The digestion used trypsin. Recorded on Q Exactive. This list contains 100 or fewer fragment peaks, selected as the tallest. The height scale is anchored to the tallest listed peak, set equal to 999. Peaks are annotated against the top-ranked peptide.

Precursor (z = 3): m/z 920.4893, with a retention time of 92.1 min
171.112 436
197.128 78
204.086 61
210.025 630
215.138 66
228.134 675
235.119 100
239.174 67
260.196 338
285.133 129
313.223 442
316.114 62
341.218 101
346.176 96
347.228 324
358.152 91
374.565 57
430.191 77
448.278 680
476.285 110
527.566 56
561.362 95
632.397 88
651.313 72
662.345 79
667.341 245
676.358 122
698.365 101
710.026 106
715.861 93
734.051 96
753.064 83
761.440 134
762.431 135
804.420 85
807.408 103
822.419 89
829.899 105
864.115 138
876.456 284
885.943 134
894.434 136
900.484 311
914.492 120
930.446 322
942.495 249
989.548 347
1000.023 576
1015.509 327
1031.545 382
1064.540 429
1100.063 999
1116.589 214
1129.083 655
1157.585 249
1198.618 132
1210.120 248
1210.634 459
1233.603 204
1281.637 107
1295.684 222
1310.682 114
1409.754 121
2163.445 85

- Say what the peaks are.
  b2	171.112
internal-IT-H2O	197.128
internal-IT	215.138
b3	228.134
internal-PH	235.119
y2	260.196
a4	313.223
internal-DEA	316.114
b4	341.218
y3	347.228
internal-YGH	358.152
y4	448.278
y5	561.362
y6	632.397
b12-NH3++	667.341
b7	698.365
y7	761.440
b15++	804.420
y8	876.456
b16++	885.943
y16++	900.484
prec-H2O+++	914.492
b17++	942.495
y9	989.548
b18++	1000.023
y18++	1031.545
b19++	1064.540
b20++	1100.063
b10	1116.589
b22-NH3++	1198.618
y21++	1210.120
y12	1310.682
y13	1409.754

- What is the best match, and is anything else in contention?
  1. GLGLYGHYVRPHVGTYLDEAITSIK - 99%

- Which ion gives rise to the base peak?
  That's b20++ at m/z 1100.063, in other words the first 20 residues (GLGLYGHYVRPHVGTYLDEA), charge 2+.

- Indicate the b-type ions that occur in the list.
  b2, b3, b4, b7, b10, b15, b16, b17, b18, b19 and b20.